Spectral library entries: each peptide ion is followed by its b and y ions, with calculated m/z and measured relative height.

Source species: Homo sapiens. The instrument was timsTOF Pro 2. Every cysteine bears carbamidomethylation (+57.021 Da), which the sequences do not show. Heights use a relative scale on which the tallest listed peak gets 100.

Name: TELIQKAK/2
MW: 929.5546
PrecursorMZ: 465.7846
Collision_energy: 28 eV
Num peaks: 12
218.150 5 y2
231.098 20 b2
344.182 6 b3
346.245 22 y3
457.266 16 b4
474.303 24 y4
585.324 2 b5
587.388 43 y5
700.472 100 y6
713.419 5 b6
784.456 10 b7
829.514 21 y7

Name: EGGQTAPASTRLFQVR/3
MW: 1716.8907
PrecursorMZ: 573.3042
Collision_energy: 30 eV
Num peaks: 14
372.151 9 b4
402.246 4 y3
503.793 11 y8^2
539.312 8 y9^2
544.236 7 b6
549.314 5 y4
587.838 100 y10^2
623.357 48 y11^2
662.398 13 y5
673.881 79 y12^2
737.910 13 y13^2
766.421 19 y14^2
794.931 17 y15^2
1077.616 3 y9

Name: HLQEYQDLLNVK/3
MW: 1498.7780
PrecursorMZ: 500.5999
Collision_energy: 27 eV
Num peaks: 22
237.158 11 y4^2
246.181 6 y2
251.150 18 b2
336.161 8 b5^2
351.213 6 y6^2
360.224 18 y3
379.209 33 b3
400.190 13 b6^2
415.243 8 y7^2
457.704 8 b7^2
473.308 45 y4
496.774 5 y8^2
508.251 97 b4
586.392 32 y5
671.315 56 b5
701.419 100 y6
799.373 7 b6
829.478 42 y7
914.400 5 b7
992.541 4 y8
1027.484 9 b8
1121.584 5 y9

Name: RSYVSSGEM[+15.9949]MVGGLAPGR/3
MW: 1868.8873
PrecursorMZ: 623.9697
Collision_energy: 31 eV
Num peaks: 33
244.140 10 b2
329.193 9 y3
369.182 7 b7^2
400.230 14 y4
407.204 21 b3
433.704 10 b8^2
502.754 11 y10^2
506.272 14 b4
507.221 30 b9^2
513.314 7 y5
567.276 6 y11^2
570.336 24 y6
572.742 9 b10^2
593.304 3 b5
622.276 10 b11^2
627.357 100 y7
639.302 4 y13^2
650.787 6 b12^2
679.297 7 b13^2
680.336 14 b6
682.818 7 y14^2
726.426 26 y8
737.358 9 b7
771.358 9 b15^2
848.395 1 b17^2
857.466 15 y9
866.400 25 b8
1004.502 3 y10
1013.436 19 b9
1144.476 13 b10
1243.545 1 b11
1300.566 6 b12
1357.588 8 b13

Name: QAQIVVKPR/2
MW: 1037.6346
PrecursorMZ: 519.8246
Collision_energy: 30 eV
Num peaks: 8
328.162 46 b3
400.267 53 y3
441.246 9 b4
499.335 19 y4
598.404 100 y5
711.488 78 y6
839.546 36 y7
910.583 8 y8